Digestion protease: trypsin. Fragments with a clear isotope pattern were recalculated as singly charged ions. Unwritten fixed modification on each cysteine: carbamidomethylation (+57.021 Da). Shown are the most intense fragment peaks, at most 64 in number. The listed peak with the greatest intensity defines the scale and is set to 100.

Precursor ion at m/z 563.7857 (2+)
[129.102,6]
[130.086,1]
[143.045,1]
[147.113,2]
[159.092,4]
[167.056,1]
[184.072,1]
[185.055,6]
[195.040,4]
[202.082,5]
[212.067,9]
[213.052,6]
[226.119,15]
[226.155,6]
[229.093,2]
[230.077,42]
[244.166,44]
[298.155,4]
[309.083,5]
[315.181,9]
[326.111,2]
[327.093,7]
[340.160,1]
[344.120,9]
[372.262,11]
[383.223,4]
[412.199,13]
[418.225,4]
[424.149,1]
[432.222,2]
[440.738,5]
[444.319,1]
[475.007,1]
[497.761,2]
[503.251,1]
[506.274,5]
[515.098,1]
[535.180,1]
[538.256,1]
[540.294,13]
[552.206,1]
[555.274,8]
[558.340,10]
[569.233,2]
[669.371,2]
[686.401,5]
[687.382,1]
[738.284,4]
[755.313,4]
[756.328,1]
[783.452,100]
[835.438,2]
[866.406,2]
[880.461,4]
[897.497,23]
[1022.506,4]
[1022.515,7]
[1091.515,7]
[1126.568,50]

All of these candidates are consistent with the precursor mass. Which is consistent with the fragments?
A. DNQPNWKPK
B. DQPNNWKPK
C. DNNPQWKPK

C, namely DNNPQWKPK.

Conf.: 99%
Matched peaks: 129.102 -> y1-H2O; 130.086 -> y1-NH3; 147.113 -> y1; 159.092 -> imm W; 202.082 -> a2; 212.067 -> b2-H2O; 213.052 -> b2-NH3; 226.119 -> internal PQ; 226.155 -> y2-H2O; 229.093 -> internal NN; 230.077 -> b2; 244.166 -> y2; 315.181 -> internal WK; 326.111 -> b3-H2O; 327.093 -> b3-NH3; 340.160 -> internal NPQ; 344.120 -> b3; 372.262 -> y3; 412.199 -> internal PQW; 424.149 -> b4-NH3; 440.738 -> y7-NH3²⁺; 497.761 -> y8-NH3²⁺; 506.274 -> y8²⁺; 540.294 -> internal PQWK; 552.206 -> b5-NH3; 555.274 -> prec-NH3²⁺; 558.340 -> y4; 569.233 -> b5; 669.371 -> y5-NH3; 686.401 -> y5; 738.284 -> b6-NH3; 755.313 -> b6; 783.452 -> y6; 880.461 -> y7-NH3; 897.497 -> y7; 1126.568 -> prec